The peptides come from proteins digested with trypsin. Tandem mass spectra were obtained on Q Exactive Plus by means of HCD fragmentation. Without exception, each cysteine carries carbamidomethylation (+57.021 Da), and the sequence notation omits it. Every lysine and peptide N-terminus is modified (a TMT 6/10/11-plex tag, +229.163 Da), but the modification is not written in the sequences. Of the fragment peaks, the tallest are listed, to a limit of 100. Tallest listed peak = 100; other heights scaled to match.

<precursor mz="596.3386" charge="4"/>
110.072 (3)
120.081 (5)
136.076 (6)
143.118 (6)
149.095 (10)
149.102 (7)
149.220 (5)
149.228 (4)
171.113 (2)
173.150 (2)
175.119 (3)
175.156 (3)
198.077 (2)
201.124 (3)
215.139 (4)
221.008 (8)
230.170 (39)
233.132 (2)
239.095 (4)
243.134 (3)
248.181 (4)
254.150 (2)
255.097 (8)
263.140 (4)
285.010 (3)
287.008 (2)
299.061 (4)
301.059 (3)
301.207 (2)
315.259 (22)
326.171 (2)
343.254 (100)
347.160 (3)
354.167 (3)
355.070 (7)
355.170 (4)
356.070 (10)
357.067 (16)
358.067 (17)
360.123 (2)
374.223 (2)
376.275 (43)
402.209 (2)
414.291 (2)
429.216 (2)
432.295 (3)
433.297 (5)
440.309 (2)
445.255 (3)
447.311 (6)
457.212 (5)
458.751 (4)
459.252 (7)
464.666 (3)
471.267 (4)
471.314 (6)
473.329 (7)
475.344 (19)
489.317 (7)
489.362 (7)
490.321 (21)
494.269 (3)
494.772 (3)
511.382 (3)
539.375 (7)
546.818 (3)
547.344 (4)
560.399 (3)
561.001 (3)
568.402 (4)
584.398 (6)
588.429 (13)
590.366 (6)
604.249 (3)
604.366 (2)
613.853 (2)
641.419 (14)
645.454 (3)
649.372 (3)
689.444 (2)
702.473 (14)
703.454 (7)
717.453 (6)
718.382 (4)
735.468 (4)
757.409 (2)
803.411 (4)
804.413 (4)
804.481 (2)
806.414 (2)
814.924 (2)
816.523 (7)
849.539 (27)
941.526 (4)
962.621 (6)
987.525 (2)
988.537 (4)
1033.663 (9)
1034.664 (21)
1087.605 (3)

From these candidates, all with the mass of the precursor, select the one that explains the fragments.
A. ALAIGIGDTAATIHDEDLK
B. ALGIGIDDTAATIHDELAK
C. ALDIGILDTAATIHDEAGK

B, which is ALGIGIDDTAATIHDELAK. Ion matches (b and y): 4 for A, 15 for B and 4 for C.

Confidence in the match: near certain, 99%
Peak identities: 110.072: immonium H; 230.170: tag ion; 301.207: b1; 376.275: y1; 414.291: b2; 447.311: y2; 471.267: y6++; 471.314: b3; 560.399: y3; 584.398: b4; 613.853: y9++; 641.419: b5; 649.372: y10++; 689.444: y4; 757.409: y12++; 806.414: y13-NH3++; 814.924: y13++; 941.526: y6
Probably mixed in: IFGGLVK/2 at m/z 596.40, with 475.344: y2; 490.321: b2; 547.344: b3; 588.429: y3; 604.366: b4; 645.454: y4; 702.473: y5; 717.453: b5; 816.523: b6; 849.539: y6